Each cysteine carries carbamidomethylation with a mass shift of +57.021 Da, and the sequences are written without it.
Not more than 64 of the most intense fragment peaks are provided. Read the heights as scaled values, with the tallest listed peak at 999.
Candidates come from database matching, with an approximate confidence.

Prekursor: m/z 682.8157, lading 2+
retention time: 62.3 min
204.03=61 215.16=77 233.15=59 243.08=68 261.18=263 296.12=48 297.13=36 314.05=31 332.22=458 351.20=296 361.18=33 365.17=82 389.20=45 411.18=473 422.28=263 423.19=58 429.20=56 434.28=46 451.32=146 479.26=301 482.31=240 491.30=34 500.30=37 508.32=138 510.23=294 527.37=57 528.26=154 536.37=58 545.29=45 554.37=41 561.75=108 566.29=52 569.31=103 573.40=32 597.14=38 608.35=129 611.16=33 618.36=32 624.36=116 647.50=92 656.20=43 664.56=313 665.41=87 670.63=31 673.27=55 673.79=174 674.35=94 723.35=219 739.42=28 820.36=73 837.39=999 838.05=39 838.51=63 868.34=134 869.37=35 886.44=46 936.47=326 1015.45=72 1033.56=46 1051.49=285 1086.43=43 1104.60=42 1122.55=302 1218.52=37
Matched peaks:
261.18 → y2 +NK
332.22 → y3 +A
479.26 → y4 +F
608.35 → y5 +E
723.35 → y6 +D
837.39 → y7 +N
936.47 → y8 +V
1051.49 → y9 +D
1122.55 → y10 +A
561.75 → y10^2+
618.36 → y11^2+ +L
429.20 → b4
528.26 → b5 +V
886.44 → b8 +NDE
1218.52 → b11 +FAN
820.36 → y7-NH3
296.12 → b3-H2O
411.18 → b4-H2O
510.23 → b5-H2O
624.36 → b6-H2O
739.42 → b7-H2O
868.34 → b8-H2O
1015.45 → b9-H2O
1086.43 → b10-H2O
215.16 → a2
500.30 → a5
673.79 → precursor-H2O^2+
Shortlist:
1) ELADVNDEFANK, probability 99%
Modified residues: none
Chemical formula: C58H89N15O23
Theoretical neutral mass: 1363.6256 Da
Precursor error: -6.4 ppm
Bonds covered: 11 of 11
Source protein: peptidylprolyl isomerase (AB1Y20_015325, A0AB34K159)
Location: 312-323
Precursor neutral mass: 1363.617 Da
Residues whose order the peaks leave open: none

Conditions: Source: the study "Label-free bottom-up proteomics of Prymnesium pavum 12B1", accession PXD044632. Derived from Prymnesium parvum. Conditions of this sample: strain: 12B1; material: lyophilized cell pellet; extract: tryptic peptides (urea/SDS lysate). For digestion, trypsin was used. Measured on Orbitrap Fusion (CID). Fragment masses are of low resolution, good to about 0.5 m/z.